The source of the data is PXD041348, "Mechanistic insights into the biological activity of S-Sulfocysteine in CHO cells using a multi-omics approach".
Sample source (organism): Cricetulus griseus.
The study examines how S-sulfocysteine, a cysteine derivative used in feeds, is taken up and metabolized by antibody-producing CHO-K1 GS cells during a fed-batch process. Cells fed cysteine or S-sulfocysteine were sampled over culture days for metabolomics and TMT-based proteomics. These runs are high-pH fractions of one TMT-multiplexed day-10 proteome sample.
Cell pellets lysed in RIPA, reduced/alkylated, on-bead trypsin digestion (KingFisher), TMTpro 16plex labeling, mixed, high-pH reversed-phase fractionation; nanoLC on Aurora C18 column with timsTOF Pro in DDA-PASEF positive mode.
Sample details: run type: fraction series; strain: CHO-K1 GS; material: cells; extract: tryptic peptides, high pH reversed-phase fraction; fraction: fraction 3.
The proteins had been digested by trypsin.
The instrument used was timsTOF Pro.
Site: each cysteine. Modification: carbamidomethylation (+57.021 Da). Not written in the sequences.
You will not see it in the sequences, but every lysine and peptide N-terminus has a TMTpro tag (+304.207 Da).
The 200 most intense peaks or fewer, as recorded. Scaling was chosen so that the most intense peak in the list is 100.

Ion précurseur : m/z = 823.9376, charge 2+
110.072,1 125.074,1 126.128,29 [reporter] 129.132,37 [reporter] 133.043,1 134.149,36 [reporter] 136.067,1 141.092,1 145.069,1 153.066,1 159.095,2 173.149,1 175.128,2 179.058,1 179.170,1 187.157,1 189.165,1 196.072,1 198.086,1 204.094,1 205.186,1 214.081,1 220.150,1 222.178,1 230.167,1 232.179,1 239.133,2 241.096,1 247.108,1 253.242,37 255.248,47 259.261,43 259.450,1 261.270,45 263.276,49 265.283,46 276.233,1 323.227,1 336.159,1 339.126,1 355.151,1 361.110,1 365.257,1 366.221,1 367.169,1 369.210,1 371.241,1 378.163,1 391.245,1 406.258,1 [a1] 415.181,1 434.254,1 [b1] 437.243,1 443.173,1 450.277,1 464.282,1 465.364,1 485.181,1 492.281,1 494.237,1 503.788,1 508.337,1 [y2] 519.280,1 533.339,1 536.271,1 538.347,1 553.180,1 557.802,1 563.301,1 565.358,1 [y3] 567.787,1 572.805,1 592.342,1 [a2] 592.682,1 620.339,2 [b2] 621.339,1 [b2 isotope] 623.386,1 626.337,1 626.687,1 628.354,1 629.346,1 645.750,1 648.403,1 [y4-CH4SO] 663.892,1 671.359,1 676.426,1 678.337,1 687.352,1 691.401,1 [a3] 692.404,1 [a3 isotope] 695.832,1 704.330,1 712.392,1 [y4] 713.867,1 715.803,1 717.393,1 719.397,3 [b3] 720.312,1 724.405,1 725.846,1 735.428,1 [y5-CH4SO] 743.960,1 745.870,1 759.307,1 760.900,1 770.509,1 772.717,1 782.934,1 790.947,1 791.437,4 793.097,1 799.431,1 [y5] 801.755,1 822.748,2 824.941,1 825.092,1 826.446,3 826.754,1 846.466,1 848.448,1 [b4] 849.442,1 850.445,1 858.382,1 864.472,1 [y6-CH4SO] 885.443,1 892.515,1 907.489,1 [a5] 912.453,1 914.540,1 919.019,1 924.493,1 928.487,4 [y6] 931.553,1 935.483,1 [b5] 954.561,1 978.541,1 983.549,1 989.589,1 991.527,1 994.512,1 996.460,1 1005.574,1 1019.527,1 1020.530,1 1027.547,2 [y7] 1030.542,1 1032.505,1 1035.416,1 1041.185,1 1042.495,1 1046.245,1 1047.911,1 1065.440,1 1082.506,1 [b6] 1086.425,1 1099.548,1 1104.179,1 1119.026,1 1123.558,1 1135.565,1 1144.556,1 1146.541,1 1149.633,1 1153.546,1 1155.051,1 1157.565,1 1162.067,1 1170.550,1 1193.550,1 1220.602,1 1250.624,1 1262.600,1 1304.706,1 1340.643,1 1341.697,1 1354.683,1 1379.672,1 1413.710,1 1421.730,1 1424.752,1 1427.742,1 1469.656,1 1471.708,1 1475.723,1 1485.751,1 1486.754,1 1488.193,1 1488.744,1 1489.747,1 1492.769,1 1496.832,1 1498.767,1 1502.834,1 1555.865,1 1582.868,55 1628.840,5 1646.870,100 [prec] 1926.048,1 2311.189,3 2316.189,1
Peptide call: EWVESM[+15.9949]GGK
Chance of being right: 0.90
Chemical formula: C60[13C]14H117N13[15N]4O22S; Monoisotopic mass: 1645.8631 Da; Error: -1.5 ppm; Matched intensity: 35%; Backbone bonds with an ion: 7 of 8; Protein: Hsc70-interacting protein (St13, A0A8C2MK02); Position in protein: 33-41; Taxon: Cricetulus griseus; Residues whose order the peaks leave open: G8-K9